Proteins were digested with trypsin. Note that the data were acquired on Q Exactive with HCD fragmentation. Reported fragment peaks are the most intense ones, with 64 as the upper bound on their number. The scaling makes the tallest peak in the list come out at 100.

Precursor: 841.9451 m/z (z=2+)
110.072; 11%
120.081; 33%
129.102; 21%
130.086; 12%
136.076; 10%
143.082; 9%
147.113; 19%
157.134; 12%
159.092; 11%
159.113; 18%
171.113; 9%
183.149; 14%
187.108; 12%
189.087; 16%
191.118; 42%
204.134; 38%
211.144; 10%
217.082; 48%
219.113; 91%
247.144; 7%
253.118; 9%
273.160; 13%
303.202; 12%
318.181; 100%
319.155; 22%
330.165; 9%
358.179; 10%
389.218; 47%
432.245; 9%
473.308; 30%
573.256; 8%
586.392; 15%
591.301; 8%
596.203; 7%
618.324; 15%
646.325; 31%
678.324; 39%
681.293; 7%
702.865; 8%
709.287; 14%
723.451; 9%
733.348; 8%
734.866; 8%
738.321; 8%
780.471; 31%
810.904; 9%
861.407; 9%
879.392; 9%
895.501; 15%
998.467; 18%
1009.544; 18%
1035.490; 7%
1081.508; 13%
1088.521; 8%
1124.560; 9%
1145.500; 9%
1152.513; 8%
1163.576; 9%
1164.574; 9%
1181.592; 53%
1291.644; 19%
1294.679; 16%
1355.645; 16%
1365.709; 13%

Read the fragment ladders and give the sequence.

The neutral mass is 1681.876 Da for the 2+ precursor at m/z 841.9451.

y series, C-terminal residue first, counted from water plus a proton (19.018):
y1 147.113: +128.095 = K
y(n) 303.202: +156.089 = possibly R, or G + V (order not shown)
y(n) 473.308: +170.106 = possibly A + V, or G + L/I (order not shown)
y(n) 586.392: +113.084 = L/I
y(n) 723.451: +137.059 = H
y(n) 780.471: +57.020 = G
y(n) 895.501: +115.030 = maybe D
y(n) 1009.544: +114.043 = N
y(n) 1124.560: +115.016 = D
y(n) 1181.592: +57.032 = G
y(n) 1294.679: +113.087 = L/I
y(n) 1365.709: +71.030 = A
Gap between the last y ion and the whole peptide (MH+): 317.17 = a stretch that the mass alone does not identify

b series, N-terminal residue first, counted from a proton (1.007):
b2 219.113: +218.106 = possibly A + F (order not shown)
b3 318.181: +99.068 = V
b4 389.218: +71.037 = A

From these steps alone: [gap 218.106]VALGDN[gap 115.030]GHL[gap 170.106][gap 156.089]K. Each L may be isoleucine.

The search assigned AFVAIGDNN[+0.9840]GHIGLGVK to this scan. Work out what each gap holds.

218.106 Da is AF, whose residues add up to 218.106.
115.030 Da is N[+0.9840], whose residues add up to 115.027.
170.106 Da is GL, whose residues add up to 170.106.
156.089 Da is GV, whose residues add up to 156.090.
Calculated mass 1681.879 Da; observed 1681.876 Da.

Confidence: 0.98
Ion assignments: 318.181 b3, 219.113 b2, 1181.592 y12, 389.218 b4, 191.118 a2, 120.081 F immonium, 780.471 y8, 473.308 y5, 129.102 y1-H2O, 147.113 y1, 1009.544 y10, 1294.679 y13, 895.501 y9, 586.392 y6, 1365.709 y14, 130.086 y1-NH3, 303.202 y3, 110.072 H immonium, 1124.560 y11, 171.113 int VA, 1164.574 y12-NH3, 723.451 y7, 1163.576 y12-H2O, 591.301 y12^2, 247.144 int FV